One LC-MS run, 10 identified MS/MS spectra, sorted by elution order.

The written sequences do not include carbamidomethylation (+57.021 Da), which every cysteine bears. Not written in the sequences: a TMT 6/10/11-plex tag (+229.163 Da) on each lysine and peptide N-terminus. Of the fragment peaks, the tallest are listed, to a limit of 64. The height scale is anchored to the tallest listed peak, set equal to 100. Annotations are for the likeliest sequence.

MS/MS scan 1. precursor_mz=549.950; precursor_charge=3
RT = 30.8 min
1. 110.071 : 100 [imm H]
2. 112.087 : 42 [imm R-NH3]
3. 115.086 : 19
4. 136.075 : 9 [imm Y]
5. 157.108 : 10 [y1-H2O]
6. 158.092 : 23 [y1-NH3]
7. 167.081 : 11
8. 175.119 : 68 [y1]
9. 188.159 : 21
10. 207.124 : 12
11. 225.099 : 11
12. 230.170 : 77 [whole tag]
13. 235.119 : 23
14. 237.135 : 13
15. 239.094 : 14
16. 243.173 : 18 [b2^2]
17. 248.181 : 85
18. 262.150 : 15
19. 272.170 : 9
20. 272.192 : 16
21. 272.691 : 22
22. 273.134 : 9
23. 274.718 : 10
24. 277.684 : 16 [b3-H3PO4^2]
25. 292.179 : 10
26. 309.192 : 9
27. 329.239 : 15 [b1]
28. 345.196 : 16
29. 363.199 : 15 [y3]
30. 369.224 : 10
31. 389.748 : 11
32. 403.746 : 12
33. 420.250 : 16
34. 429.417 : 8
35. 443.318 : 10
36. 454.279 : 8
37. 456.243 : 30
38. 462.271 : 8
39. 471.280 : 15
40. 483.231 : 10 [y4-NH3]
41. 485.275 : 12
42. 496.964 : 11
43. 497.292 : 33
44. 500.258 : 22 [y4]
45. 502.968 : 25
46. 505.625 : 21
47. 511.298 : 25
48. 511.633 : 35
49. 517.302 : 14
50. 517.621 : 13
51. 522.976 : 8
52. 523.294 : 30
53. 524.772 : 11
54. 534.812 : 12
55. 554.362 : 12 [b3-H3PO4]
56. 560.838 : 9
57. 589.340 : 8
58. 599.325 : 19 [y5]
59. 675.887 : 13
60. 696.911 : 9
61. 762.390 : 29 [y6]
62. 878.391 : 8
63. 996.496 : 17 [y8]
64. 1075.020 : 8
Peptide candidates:
* VRS[+79.9663]PHYVHSTR, near certain
Modified residues: phosphorylation on S3; Observed mass: 1646.828 Da

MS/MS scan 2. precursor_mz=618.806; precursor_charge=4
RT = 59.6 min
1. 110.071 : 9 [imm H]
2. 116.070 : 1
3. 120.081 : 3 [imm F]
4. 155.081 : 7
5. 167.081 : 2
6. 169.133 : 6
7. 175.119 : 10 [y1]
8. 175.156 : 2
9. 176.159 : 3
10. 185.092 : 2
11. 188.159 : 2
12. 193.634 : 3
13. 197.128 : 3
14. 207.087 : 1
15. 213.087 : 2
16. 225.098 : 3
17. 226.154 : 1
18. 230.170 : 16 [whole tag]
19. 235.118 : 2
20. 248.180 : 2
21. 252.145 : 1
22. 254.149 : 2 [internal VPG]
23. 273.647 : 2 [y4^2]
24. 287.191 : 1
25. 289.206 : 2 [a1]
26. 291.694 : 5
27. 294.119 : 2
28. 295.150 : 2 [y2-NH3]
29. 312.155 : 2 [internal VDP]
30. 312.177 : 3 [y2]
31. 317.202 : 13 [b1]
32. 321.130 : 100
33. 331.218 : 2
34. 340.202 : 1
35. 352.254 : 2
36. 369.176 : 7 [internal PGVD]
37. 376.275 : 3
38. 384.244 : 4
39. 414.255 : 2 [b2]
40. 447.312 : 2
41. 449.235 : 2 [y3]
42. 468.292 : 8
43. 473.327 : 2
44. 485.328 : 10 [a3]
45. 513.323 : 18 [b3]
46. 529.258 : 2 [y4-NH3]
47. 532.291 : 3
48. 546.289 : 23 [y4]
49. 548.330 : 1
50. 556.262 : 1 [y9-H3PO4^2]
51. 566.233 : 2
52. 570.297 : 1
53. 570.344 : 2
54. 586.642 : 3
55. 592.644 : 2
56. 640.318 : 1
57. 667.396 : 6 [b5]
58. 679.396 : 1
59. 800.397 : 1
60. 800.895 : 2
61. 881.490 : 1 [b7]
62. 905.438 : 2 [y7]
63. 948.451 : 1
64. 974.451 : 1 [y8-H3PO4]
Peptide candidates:
* SPVPGVDPVVSHS[+79.9663]PFDPHHR, near certain
Modified residues: phosphorylation on S13; Observed mass: 2471.195 Da

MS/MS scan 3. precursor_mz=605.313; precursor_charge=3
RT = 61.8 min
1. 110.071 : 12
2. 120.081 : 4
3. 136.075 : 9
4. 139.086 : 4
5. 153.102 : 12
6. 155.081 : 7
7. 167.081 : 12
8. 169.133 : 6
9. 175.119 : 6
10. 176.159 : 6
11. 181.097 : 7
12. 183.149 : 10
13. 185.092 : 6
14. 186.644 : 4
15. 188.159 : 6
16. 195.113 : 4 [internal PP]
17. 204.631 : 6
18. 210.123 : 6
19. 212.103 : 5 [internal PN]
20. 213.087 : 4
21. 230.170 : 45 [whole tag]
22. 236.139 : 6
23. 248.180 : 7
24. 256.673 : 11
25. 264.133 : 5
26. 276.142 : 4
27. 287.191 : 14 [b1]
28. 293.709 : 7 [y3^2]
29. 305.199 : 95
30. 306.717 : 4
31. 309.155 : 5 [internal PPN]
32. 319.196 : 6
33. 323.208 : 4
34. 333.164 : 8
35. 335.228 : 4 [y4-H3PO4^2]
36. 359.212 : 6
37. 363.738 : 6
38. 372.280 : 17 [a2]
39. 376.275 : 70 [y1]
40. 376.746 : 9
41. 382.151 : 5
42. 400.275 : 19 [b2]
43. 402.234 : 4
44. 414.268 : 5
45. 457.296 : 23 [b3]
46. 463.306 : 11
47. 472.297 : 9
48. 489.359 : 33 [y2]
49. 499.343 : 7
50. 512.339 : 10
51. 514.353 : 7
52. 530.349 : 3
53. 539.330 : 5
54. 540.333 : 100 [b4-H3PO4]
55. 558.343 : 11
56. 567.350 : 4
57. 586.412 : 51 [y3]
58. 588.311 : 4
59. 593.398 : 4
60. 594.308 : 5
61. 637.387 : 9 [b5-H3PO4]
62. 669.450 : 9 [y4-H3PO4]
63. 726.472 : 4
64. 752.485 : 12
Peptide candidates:
* GIGT[+79.9663]PPNTT[+79.9663]PIK, very likely
* GIGTPPNT[+79.9663]T[+79.9663]PIK, long shot
These differ only in where the modification sits.
Modified residues: phosphorylation on T4 and phosphorylation on T9; Observed mass: 1812.917 Da

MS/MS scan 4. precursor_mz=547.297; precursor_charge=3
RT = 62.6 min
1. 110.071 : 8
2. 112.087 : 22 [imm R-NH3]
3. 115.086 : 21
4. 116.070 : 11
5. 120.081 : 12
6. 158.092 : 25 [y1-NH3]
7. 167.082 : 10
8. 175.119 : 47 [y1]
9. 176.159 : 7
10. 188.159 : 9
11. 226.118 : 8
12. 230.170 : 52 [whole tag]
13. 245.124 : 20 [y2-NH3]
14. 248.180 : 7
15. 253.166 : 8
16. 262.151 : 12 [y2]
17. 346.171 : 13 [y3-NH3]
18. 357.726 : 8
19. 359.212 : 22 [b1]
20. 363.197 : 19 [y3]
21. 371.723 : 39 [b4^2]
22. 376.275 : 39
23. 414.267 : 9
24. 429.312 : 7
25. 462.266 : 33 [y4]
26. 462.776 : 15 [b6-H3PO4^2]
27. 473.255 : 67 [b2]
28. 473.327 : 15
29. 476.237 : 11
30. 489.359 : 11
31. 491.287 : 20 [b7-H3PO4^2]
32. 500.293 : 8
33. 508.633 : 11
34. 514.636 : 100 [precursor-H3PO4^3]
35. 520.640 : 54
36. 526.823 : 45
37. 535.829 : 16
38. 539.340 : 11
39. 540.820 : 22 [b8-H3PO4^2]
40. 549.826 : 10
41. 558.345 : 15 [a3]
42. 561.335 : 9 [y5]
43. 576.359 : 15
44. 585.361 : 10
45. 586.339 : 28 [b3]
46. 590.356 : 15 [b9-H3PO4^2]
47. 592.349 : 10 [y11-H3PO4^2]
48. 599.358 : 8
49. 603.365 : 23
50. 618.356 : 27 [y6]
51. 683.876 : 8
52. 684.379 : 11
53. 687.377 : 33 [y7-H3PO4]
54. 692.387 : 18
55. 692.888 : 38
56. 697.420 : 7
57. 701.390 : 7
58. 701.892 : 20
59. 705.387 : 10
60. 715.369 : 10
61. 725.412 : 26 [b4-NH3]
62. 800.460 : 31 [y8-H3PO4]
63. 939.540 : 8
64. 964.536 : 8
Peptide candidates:
* ENLRLS[+79.9663]GVVTSR, near certain
Modified residues: phosphorylation on S6; Observed mass: 1638.869 Da

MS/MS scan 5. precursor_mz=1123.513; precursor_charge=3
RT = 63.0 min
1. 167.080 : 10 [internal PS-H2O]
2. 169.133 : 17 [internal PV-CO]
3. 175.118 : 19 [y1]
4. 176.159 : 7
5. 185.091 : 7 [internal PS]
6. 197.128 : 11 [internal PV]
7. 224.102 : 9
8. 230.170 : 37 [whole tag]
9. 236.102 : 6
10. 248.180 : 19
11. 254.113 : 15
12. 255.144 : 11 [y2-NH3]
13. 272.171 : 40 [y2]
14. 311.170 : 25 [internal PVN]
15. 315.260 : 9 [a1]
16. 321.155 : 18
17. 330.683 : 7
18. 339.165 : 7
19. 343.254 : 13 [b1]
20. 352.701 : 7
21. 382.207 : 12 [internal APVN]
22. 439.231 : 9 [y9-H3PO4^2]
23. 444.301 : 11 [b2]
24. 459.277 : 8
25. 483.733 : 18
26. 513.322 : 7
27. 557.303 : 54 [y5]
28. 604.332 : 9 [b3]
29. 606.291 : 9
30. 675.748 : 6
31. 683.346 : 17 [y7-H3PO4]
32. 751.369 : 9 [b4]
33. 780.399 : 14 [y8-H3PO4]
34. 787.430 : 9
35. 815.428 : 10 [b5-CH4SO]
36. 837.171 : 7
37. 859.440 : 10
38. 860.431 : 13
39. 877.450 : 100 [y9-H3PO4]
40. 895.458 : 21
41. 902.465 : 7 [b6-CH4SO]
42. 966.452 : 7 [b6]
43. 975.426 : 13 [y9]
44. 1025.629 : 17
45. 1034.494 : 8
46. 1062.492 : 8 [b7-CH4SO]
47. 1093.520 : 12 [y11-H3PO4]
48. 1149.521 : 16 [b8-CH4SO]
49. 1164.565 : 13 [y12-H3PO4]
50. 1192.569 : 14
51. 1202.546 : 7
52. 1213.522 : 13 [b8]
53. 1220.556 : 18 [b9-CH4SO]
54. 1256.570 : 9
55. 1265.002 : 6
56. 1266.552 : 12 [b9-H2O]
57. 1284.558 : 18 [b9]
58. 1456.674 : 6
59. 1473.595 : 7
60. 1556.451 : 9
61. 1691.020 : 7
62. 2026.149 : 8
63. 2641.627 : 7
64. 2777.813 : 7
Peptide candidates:
* LTCM[+15.9949]QSCSAPVNAGPSSLASEPPGS[+79.9663]PSTPR, near certain
Modified residues: oxidation on M4 and phosphorylation on S25; Observed mass: 3367.517 Da

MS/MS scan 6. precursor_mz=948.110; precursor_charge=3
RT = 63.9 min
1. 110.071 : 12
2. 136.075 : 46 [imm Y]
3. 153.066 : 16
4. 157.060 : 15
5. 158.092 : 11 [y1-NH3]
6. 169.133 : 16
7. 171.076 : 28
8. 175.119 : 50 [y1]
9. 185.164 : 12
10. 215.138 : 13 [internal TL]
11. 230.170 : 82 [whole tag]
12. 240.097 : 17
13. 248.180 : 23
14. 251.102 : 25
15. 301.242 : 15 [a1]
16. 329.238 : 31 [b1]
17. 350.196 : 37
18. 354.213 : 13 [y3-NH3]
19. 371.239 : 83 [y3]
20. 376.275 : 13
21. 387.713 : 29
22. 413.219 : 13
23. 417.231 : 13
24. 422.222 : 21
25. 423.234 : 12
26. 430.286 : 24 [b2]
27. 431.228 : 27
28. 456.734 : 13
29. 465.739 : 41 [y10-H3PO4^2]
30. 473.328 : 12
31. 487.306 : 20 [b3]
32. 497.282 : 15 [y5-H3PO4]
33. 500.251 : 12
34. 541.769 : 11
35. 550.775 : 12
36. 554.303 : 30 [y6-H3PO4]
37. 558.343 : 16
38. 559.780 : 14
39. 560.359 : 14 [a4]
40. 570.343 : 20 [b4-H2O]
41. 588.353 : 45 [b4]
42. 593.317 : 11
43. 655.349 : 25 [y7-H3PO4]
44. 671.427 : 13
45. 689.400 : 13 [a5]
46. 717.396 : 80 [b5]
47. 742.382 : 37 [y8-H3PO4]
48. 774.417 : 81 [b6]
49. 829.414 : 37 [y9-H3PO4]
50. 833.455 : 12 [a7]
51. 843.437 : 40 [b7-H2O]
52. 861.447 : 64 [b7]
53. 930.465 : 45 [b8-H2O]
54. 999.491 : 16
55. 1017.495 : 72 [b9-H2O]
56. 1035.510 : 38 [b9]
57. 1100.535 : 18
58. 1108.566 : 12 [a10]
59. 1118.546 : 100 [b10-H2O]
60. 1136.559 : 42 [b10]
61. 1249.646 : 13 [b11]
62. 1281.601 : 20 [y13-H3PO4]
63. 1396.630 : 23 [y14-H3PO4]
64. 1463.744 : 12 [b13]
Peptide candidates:
* VTGTEGSSSTLVDYTSTSSTGGS[+79.9663]PVR, near certain
Modified residues: phosphorylation on S23; Observed mass: 2841.308 Da

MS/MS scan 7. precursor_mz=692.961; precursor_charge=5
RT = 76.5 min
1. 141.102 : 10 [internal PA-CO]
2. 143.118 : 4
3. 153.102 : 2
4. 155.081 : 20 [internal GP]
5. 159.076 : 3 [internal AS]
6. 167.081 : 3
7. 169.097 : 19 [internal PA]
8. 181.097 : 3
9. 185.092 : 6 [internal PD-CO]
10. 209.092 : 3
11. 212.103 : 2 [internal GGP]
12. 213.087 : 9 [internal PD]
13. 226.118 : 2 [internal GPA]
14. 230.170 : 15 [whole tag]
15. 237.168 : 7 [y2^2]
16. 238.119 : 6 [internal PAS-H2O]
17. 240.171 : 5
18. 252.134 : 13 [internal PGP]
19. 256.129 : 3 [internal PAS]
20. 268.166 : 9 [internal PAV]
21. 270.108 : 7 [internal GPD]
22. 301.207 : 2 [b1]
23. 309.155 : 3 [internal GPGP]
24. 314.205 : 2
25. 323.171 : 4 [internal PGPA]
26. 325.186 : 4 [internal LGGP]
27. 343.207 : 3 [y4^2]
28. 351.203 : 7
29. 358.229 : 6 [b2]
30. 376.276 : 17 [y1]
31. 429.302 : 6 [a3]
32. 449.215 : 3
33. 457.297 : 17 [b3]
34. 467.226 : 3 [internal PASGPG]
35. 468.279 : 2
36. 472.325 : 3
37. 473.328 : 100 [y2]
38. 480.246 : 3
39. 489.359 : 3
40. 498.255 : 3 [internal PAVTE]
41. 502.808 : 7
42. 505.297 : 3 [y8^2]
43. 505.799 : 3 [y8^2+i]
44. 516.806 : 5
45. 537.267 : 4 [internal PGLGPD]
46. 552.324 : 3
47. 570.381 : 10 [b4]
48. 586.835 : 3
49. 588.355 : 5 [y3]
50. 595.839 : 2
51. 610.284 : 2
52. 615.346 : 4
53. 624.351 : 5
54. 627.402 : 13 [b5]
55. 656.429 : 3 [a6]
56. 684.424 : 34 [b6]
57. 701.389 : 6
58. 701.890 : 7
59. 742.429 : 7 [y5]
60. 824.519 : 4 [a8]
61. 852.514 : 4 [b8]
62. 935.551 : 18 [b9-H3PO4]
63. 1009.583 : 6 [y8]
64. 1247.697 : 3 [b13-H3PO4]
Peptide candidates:
* AGVLGGPAT[+79.9663]PASGPGPASAEPAVTEPGLGPDPK, very likely
Modified residues: phosphorylation on T9; Observed mass: 3459.769 Da

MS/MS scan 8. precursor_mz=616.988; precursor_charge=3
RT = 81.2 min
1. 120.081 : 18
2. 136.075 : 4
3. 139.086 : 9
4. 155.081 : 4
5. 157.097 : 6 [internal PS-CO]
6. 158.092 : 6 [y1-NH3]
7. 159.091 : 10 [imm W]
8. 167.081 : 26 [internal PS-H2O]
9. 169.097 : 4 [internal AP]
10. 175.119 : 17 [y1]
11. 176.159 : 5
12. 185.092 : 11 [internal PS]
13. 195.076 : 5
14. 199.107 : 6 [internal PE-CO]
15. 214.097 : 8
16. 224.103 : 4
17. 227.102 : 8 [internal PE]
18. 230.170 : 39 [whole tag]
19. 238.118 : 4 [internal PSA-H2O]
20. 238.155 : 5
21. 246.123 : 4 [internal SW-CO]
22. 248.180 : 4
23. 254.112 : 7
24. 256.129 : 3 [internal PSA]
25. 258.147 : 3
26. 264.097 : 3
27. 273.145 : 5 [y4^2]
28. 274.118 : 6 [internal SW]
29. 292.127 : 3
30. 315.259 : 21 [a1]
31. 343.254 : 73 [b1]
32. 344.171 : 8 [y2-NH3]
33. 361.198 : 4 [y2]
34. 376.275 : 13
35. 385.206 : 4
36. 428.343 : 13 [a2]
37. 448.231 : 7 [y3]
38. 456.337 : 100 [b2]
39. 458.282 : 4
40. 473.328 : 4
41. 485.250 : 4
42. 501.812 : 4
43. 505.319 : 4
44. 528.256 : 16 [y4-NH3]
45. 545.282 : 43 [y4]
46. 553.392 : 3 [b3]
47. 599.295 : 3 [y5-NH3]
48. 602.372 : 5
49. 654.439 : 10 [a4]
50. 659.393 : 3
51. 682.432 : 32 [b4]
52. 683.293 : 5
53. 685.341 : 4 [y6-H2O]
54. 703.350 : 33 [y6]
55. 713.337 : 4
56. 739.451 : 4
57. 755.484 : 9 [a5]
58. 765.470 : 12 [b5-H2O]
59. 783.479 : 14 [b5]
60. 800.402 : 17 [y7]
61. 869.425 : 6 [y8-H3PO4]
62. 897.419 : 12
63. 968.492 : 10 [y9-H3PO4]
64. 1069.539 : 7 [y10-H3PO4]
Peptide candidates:
* LLPETVS[+79.9663]PSAPSWR, near certain
Modified residues: phosphorylation on S7; Observed mass: 1847.942 Da

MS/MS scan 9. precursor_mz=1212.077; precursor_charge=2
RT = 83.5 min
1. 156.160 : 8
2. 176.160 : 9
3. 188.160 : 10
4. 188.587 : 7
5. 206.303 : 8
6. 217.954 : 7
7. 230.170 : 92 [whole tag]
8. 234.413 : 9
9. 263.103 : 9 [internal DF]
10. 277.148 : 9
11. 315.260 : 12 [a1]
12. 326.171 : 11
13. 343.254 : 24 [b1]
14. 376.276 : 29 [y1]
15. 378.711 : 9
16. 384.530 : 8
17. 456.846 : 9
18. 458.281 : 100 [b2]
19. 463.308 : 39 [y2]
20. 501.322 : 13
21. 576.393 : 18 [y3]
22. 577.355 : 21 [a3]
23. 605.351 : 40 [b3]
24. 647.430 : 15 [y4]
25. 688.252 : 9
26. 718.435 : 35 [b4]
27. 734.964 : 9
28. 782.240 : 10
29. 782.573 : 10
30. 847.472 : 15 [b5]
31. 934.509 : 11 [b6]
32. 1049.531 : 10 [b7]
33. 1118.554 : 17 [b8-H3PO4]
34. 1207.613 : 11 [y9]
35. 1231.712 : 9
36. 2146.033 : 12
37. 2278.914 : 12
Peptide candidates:
* LDFIESDS[+79.9663]PCSSEALSK, near certain
Modified residues: phosphorylation on S8; Observed mass: 2422.139 Da

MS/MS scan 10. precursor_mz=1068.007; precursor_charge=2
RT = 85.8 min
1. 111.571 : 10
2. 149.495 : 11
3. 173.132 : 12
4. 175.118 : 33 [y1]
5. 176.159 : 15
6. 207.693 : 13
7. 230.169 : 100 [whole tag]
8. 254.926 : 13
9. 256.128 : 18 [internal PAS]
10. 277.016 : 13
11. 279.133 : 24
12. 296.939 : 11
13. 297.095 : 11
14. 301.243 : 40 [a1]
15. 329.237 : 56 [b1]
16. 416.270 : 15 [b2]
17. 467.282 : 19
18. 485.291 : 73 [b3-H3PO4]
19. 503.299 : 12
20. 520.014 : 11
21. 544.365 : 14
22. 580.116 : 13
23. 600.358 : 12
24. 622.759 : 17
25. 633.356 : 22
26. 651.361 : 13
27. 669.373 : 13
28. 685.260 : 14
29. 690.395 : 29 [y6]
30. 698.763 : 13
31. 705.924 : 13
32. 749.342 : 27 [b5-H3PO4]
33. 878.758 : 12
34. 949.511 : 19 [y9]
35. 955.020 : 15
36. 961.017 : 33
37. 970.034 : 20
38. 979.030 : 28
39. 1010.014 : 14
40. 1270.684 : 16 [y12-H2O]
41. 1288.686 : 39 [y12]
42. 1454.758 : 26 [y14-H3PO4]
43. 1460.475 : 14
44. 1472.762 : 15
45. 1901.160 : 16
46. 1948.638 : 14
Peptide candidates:
* VSS[+79.9663]PS[+79.9663]PELGTTPASIFR, very likely
Modified residues: phosphorylation on S3 and phosphorylation on S5; Observed mass: 2133.999 Da

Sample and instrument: Taxon: Homo sapiens. Sample details: material: biliary tract cancer cells; strain: KKU-213; time: 30 min; extract: Fe(III)-IMAC phosphopeptide enrichment. Protease for the digest: trypsin. Which instrument? Q Exactive.